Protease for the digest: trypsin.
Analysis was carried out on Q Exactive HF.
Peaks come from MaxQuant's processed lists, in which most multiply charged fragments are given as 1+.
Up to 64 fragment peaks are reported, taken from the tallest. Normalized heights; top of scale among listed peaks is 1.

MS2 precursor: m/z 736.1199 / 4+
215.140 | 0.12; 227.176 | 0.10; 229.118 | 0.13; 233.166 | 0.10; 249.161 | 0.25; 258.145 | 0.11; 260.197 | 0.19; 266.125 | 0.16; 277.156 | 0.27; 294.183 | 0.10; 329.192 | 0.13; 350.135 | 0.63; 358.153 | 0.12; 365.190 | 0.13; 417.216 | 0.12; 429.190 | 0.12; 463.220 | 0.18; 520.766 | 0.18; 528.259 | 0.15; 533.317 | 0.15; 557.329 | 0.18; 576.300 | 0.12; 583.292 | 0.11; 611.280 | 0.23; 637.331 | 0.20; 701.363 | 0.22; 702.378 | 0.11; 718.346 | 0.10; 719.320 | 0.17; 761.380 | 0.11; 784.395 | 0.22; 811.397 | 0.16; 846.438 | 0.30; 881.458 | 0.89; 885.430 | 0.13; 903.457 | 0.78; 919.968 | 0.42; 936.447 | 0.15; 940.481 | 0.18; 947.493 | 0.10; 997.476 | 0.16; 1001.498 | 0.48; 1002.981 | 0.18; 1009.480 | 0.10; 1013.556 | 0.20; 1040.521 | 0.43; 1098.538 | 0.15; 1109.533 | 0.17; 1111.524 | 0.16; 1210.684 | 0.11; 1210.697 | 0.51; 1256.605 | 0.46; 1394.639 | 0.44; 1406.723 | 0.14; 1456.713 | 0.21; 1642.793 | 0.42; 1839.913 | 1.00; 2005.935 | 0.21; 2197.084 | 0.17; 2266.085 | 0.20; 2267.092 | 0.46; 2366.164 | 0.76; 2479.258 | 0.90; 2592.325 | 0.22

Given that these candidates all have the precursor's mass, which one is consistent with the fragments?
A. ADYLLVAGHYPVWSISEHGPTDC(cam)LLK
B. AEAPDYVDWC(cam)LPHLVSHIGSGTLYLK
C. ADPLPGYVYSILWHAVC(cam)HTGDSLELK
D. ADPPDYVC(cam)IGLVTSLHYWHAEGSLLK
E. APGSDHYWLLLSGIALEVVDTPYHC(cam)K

A - ADYLLVAGHYPVWSISEHGPTDC(cam)LLK. Matching the b and y ions to the spectrum gives 20 for A, 1 for B, 2 for C, 1 for D and 0 for E.

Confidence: secure, 99%
Explained peaks:
227.176	int(LL)
249.161	int(YL-CO)
260.197	y2+
266.125	int(AGH)
277.156	int(YL)
350.135	b3+
358.153	int(GHY)
429.190	int(AGHY)
463.220	b4+
520.766	y9++
533.317	y4+
576.300	b5+
846.438	y7+
903.457	y8+
919.968	y16++
940.481	b9+
1001.498	y17++
1040.521	y9+
1098.538	y19++
1256.605	y11+
1456.713	y13+
1642.793	y14+
2267.092	y20+
2366.164	y21+
2479.258	y22+
2592.325	y23+